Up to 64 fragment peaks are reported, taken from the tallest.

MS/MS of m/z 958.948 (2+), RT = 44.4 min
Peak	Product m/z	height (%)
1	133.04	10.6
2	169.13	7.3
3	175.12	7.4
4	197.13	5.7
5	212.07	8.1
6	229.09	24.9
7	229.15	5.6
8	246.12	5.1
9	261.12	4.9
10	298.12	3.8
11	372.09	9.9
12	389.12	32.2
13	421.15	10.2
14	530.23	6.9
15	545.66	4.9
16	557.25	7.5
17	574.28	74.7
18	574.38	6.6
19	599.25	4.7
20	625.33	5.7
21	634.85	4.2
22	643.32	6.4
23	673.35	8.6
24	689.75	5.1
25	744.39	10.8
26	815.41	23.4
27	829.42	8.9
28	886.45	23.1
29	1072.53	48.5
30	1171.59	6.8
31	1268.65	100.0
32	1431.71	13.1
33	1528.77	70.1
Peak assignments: 175.12 (y1), 574.28 (y6), 673.35 (y7), 744.39 (y8), 815.41 (y9), 886.45 (y10), 1072.53 (y11), 1171.59 (y12), 1268.65 (y13), 1431.71 (y14), 1528.77 (y15), 229.09 (b2), 389.12 (b3), 557.25 (y6-NH3), 212.07 (b2-NH3), 372.09 (b3-NH3), 169.13 (int PV-CO), 197.13 (int PV), 261.12 (int PY), 421.15 (int C[Carbamidomethyl]PY), 643.32 (int PYPVW), 133.04 (C(cam) immonium)
Peptide call: NNC[Carbamidomethyl]PYPVWAAAVPGGGMR (confidence 0.99)
Modified residues: carbamidomethylation on C3
Molecular formula: C84H125N25O23S2
Calculated monoisotopic mass: 1915.8822 Da
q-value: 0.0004

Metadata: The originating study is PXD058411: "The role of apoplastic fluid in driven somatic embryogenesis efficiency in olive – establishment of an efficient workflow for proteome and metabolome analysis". This sample is of Olea europaea subsp. europaea origin. Sample conditions: strain: cultivar Galega vulgar, embryogenic line; material: conditioned culture medium (secretome). The digesting enzyme was trypsin. MS/MS acquired on Orbitrap Exploris 240.